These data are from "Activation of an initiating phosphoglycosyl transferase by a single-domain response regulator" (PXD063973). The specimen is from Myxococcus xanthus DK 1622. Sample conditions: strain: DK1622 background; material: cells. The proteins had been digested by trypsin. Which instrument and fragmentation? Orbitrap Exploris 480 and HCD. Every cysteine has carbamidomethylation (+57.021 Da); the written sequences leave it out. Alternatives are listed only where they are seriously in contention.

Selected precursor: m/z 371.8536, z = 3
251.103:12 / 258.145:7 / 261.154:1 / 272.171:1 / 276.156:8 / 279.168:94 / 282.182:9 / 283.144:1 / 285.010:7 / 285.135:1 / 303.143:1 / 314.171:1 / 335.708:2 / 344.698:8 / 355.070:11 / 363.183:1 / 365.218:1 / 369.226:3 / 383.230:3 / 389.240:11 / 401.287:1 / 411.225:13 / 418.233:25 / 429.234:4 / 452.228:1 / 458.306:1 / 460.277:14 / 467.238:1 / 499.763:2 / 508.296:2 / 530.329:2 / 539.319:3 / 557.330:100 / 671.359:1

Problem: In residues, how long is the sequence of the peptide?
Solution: Number of residues: 8.

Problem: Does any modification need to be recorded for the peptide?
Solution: Modifications to report: none.

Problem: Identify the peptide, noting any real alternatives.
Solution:
  DYFYRPPR (prob. 99%)

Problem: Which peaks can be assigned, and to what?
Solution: a2+ 251.103; y2+ 272.171; y5++ 344.698; y3+ 369.226; y6++ 418.233; y7++ 499.763; y4-NH3+ 508.296; y5-NH3+ 671.359

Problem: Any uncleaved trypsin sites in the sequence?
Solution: The peptide contains none.

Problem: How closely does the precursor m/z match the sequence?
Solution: Calculation gives m/z 371.8541, hence an error of -1.2 ppm.

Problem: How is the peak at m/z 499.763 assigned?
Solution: The ion y7++ gives the peak at m/z 499.763; it corresponds to the last 7 residues (YFYRPPR), charge 2+.

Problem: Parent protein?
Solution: Large ribosomal subunit protein uL4 (rplD, Q1D774), residues 96 to 103.